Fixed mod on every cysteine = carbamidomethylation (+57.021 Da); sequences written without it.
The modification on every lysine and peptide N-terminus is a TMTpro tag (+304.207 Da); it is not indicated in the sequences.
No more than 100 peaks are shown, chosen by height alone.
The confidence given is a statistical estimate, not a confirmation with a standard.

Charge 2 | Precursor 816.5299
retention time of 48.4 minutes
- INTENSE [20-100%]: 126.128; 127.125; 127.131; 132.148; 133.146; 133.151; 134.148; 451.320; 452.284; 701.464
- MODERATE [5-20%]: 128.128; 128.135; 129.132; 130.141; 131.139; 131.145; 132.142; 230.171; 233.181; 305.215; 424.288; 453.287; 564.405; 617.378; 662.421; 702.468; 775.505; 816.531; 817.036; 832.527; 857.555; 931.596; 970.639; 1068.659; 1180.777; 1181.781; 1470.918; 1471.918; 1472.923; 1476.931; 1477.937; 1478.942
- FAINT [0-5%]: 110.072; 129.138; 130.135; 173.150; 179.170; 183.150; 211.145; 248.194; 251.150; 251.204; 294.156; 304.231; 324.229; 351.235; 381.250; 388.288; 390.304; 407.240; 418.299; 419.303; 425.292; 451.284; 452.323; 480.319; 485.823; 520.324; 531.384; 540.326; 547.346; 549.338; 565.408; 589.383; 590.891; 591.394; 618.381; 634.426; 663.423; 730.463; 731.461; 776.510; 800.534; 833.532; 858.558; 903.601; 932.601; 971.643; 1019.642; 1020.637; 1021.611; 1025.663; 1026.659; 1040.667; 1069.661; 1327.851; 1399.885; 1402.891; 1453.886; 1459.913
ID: FPILGVHLK
Confidence: 99%
Mods: only the fixed ones
Elemental formula: C67[13C]14H132N14[15N]4O16
Matched intensity: 88%
Order not fixed by the main ion series: none
Labelled peaks:
m/z 451.32: y1+
m/z 564.41: y2+
m/z 701.46: y3+
m/z 800.53: y4+
m/z 857.56: y5+
m/z 970.64: y6+
m/z 485.82: y6++
m/z 1180.78: y8+
m/z 590.89: y8++
m/z 452.28: b1+
m/z 549.34: b2+
m/z 662.42: b3+
m/z 775.51: b4+
m/z 832.53: b5+
m/z 931.60: b6+
m/z 1068.66: b7+
m/z 424.29: a1+
m/z 634.43: a3+
m/z 903.60: a6+
m/z 1040.67: a7+
m/z 816.53: precursor++
m/z 183.15: int(PI-CO)
m/z 211.15: int(PI)
m/z 251.15: int(HL)
m/z 294.16: int(GVH)
m/z 324.23: int(PIL)
m/z 381.25: int(PILG)
m/z 407.24: int(LGVH)
m/z 480.32: int(PILGV)
m/z 617.38: int(PILGVH)
m/z 110.07: immonium H
m/z 305.22: cleaved tag
m/z 126.13: reporter ion
m/z 127.13: reporter ion
m/z 127.13: reporter ion
m/z 128.13: reporter ion
m/z 128.14: reporter ion
m/z 129.13: reporter ion
m/z 129.14: reporter ion
m/z 130.14: reporter ion
m/z 130.14: reporter ion
m/z 131.14: reporter ion
m/z 131.15: reporter ion
m/z 132.14: reporter ion
m/z 132.15: reporter ion
m/z 133.15: reporter ion
m/z 133.15: reporter ion
m/z 134.15: reporter ion
m/z 425.29: a1+ isotope
m/z 452.32: y1+ isotope
m/z 453.29: b1+ isotope
m/z 565.41: y2+ isotope
m/z 591.39: y8++ isotope
m/z 618.38: int(PILGVH) isotope
m/z 663.42: b3+ isotope
m/z 702.47: y3+ isotope
m/z 776.51: b4+ isotope
m/z 817.04: precursor++ isotope
m/z 833.53: b5+ isotope
m/z 858.56: y5+ isotope
m/z 932.60: b6+ isotope
m/z 971.64: y6+ isotope
m/z 1069.66: b7+ isotope
m/z 1181.78: y8+ isotope

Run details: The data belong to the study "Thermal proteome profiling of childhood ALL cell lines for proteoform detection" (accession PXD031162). This sample is of Homo sapiens origin. Sample details: material: cells; health: childhood B cell precursor acute lymphoblastic leukemia; extract: soluble protein after heat treatment; fraction: 56. The protease here was trypsin. The mass spectrometer used was Q Exactive HF, with HCD as the fragmentation method.